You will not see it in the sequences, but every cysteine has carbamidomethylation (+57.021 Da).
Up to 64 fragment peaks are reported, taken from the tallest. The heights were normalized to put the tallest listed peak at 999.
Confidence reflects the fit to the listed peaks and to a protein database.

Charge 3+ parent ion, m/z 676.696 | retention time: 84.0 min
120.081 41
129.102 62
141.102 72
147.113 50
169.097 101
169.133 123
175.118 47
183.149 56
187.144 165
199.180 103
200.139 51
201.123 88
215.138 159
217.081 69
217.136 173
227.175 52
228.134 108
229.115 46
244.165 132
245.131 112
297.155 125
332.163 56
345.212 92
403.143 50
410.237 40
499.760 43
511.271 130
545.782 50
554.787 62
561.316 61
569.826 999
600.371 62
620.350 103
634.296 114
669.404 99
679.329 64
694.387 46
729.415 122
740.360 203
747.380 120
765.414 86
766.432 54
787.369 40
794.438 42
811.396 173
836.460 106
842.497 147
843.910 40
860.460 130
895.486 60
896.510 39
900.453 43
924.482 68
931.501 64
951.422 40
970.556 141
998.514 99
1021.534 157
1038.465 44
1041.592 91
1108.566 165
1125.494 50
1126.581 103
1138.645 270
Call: NIKELEGVDVAILCTPTR, probability 90%
Modified residues: only the fixed ones; Chemical formula: C87H150N24O29S; Calculated monoisotopic mass: 2027.0721 Da; Share of listed intensity explained: 12%; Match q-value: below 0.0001; Precursor neutral mass: 2027.066 Da; Order not shown by the fragments: N1-I2, K3-D9, C14-T17
Peaks accounted for: 175.118 = y1 | 634.296 = y5 | 747.380 = y6 | 860.460 = y7 | 931.501 = y8 | 228.134 = b2 | 998.514 = b9 | 499.760 = b9 2+ | 200.139 = a2
Apparently also in the isolation window: ITPAQLEAAITPK/2 at m/z 676.89, with 147.113 = y1 | 215.138 = b2 | 244.165 = y2 | 345.212 = y3 | 600.371 = y6 | 729.415 = y7 | 842.497 = y8 | 895.486 = b9 | 970.556 = y9 | 1041.592 = y10 | 1138.645 = y11

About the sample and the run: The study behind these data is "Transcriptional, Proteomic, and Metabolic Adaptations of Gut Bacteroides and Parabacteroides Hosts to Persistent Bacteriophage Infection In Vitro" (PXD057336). Protease: trypsin. The mass spectrometer used was Orbitrap Exploris 480, with HCD as the fragmentation method.